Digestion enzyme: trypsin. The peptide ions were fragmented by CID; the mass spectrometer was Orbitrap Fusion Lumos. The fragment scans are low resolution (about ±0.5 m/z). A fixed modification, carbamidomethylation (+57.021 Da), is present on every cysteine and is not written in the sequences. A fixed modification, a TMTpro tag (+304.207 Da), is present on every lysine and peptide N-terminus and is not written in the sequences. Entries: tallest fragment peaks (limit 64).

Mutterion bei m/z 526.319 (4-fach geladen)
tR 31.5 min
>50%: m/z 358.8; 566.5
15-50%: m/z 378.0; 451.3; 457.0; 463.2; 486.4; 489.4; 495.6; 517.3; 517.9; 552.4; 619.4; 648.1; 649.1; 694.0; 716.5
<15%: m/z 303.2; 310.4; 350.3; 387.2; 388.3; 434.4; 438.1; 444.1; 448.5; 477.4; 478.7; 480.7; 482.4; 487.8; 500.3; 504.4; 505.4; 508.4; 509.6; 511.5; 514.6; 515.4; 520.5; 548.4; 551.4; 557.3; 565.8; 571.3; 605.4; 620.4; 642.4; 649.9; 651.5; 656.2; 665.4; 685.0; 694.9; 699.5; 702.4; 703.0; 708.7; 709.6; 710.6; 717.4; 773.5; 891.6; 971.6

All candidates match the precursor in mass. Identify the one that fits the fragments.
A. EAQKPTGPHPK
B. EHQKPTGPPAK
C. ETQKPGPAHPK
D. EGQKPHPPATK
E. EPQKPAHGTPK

B; EHQKPTGPPAK. Matched b and y ions per candidate: 8 for A, 25 for B, 9 for C, 9 for D and 7 for E.

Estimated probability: 99%
Assigned peaks:
y1 +K: 451.3
y3 +PA: 619.4
y4 +P: 716.5
y4^2: 358.8
y5 +G: 773.5
y5^2: 387.2
y6^2 +T: 438.1
y7 +P: 971.6
y7^2: 486.4
y8^2 +K: 702.4
y9^3 +Q: 511.5
b2 +EH: 571.3
b3^2 +Q: 350.3
b4^2 +K: 566.5
b6^2 +PT: 665.4
b6^3: 444.1
b7^2 +G: 694.0
b8^3 +P: 495.6
y2-H2O: 504.4
b1 or y1-NH3: 434.4
y3 M+1: 620.4
y4 M+1: 717.4